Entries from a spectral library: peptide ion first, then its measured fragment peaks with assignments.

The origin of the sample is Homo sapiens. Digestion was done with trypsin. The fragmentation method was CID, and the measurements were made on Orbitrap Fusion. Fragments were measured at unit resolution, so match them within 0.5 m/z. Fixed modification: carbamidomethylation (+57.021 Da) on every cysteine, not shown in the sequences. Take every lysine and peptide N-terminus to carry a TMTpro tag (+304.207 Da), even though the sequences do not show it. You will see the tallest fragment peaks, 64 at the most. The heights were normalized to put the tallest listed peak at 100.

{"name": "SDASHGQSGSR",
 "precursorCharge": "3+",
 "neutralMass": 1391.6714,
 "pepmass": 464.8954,
 "moz": [305.21,306.21,319.17,322.22,337.23,363.26,364.83,368.84,379.02,387.67,388.38,390.62,392.59,393.27,399.27,401.92,406.22,407.38,408.35,410.31,416.50,418.38,419.37,420.45,421.33,428.99,430.14,430.98,432.03,432.89,433.96,435.01,438.87,442.79,443.86,445.04,446.20,447.20,448.15,449.30,450.33,453.06,455.61,456.23,456.84,459.03,480.46,494.28,507.24,508.29,534.25,578.30,591.32,592.31,600.98,610.07,616.93,617.96,619.13,619.93,647.43,665.35,666.35,728.44],
 "intensity": [22.2,8.3,4.8,4.3,8.8,9.7,51.0,5.9,7.6,19.7,4.2,4.3,17.8,6.7,3.7,40.8,15.4,5.4,13.1,4.7,5.0,6.5,6.8,4.5,4.1,13.9,22.3,6.8,4.0,10.9,5.6,12.4,5.8,3.8,52.6,7.7,7.2,100.0,17.4,24.3,4.0,31.2,27.8,23.4,4.3,53.4,4.6,13.7,35.4,6.0,9.2,13.6,63.9,20.4,5.5,6.0,6.1,7.7,20.9,9.9,9.1,28.3,8.4,4.9],
 "label": ["","","y3","","","","y7++","","","","","","","","","b5++","y4","y4 iso1","y8++","","","","","","","","b6++","","","","","","","","y9++","","","","","","","","","","","precursor-H2O+++","","b7++","b2","b2 iso1","y5","b3","y6","y6 iso1","","","","","","","","b4","b4 iso1","y7"]}
Probability correct: 99%

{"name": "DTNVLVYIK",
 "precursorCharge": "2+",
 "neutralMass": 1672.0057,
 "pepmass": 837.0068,
 "moz": [373.20,451.27,477.24,478.09,557.56,564.33,593.40,720.64,727.50,728.46,734.37,735.56,781.54,789.64,795.76,805.86,806.96,808.92,810.90,813.11,813.82,814.55,815.71,816.60,818.18,819.43,820.78,822.67,824.14,825.22,826.33,827.67,828.63,847.53,856.41,891.36,892.58,896.65,905.59,906.84,926.59,939.65,946.55,947.63,981.65,995.34,1038.90,1109.63,1110.61,1175.89,1177.93,1196.72,1197.69,1198.67,1300.74,1301.71,1513.86,1514.86,1515.89,1516.85,1517.82,1518.93,1519.89,1520.85],
 "intensity": [16.8,59.6,81.0,16.7,23.3,27.1,18.1,96.6,36.9,17.0,23.6,22.9,17.3,23.5,23.4,24.4,21.7,18.7,17.3,22.1,19.5,19.8,21.4,19.0,26.2,30.7,18.0,42.8,37.5,49.9,38.2,36.2,95.9,23.4,16.7,27.1,23.0,31.2,16.8,16.7,17.7,19.7,46.9,25.3,17.8,18.9,19.1,30.2,26.4,17.6,17.6,100.0,98.8,27.4,19.3,24.1,33.6,40.3,48.0,61.2,71.5,92.7,54.0,17.1],
 "label": ["","y1","","","","y2","","","y3","y3 iso1","b4","","","","","","","","","","","","","","","","","","","","","precursor-H2O++","","b5","","","","","","","","y5","b6","b6 iso1","","","","b7","b7 iso1","","","","","","","","","","","","","","",""]}
Probability correct: 99%

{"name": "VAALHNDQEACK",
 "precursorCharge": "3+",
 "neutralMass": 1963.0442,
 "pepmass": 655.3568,
 "moz": [451.34,455.91,503.18,513.42,521.73,546.39,559.44,560.35,561.44,563.49,571.44,572.07,577.49,596.19,611.37,620.25,624.47,627.93,631.45,632.68,633.62,634.72,636.05,637.38,638.64,641.74,642.48,643.49,644.28,645.49,646.67,649.50,659.48,668.75,671.56,677.17,677.88,682.43,683.43,684.37,688.31,693.58,694.48,702.44,703.27,731.14,745.19,745.95,757.18,757.86,783.99,796.69,811.48,820.53,821.54,822.53,859.85,895.39,896.61,903.14,904.24,905.20,922.53,939.61],
 "intensity": [42.4,32.0,31.8,77.1,17.2,21.9,17.0,100.0,26.4,18.6,23.4,20.9,53.4,33.9,71.9,46.7,23.2,24.4,20.2,16.0,46.7,36.3,19.4,42.0,34.0,79.6,28.3,49.4,62.9,25.2,58.0,74.1,17.8,25.1,25.0,44.4,27.3,54.6,15.5,17.1,18.7,21.5,22.0,90.2,25.4,34.5,18.1,42.0,17.5,28.7,23.1,23.5,30.3,22.9,44.6,31.7,15.6,21.2,18.0,20.2,62.3,55.9,23.2,17.6],
 "label": ["y1","b6++","","b7++","","b3","","","","","","","b8++","","y2","","","","","","","","","","","b9++","","","","","","precursor-H2O+++","b4","","","","","y3","y3 iso1","","","","","","","","","","","","","","y4","","","","","","","","","","y5-NH3","y5"]}
Probability correct: 99%